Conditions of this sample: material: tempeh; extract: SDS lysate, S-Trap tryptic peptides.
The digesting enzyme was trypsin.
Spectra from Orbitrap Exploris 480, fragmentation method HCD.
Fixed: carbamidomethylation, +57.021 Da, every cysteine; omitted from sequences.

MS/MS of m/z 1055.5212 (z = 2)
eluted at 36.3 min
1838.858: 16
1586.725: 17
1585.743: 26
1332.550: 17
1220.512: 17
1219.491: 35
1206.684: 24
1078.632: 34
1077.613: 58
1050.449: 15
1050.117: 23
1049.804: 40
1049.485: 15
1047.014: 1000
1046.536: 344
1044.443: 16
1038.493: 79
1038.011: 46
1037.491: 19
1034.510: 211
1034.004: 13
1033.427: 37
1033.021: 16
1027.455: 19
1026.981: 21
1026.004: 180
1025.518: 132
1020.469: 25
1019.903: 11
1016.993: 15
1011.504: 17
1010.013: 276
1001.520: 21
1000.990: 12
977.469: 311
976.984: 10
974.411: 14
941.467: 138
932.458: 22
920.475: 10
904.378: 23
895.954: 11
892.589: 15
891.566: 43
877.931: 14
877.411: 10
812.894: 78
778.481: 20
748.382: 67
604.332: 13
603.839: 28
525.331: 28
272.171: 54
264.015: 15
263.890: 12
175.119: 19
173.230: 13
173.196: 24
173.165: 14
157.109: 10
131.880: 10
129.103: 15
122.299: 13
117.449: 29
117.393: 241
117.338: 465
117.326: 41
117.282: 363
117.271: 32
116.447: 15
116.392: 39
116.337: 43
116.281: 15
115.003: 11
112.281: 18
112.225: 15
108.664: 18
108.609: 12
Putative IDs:
1. VEKEECEEGEIPRPRPR (confidence 99%)
Mods: only the fixed ones; Elemental formula: C87H144N28O31S; Precursor mass error: +0.3 ppm; Intensity explained: 40%; Backbone bonds with an ion: 11 of 16
Fragment annotation: 1047.014 [p-NH3++]; 1046.536 [p-H2O++]; 941.467 [y15++]; 812.894 [y13++]; 748.382 [y12++]; 1077.613 [y9+]; 272.171 [y2+]; 891.566 [y7+]; 1033.427 [b8+]; 1219.491 [b10+]; 525.331 [y4+]; 603.839 [y10++]; 1585.743 [b13+]; 1206.684 [y10+]; 904.378 [b7+]; 932.458 [y15-H2O++]; 778.481 [y6+]; 175.119 [y1+]; 1332.550 [b11+]; 1838.858 [b15+]; 877.411 [y14++]; 157.109 [y1-H2O+]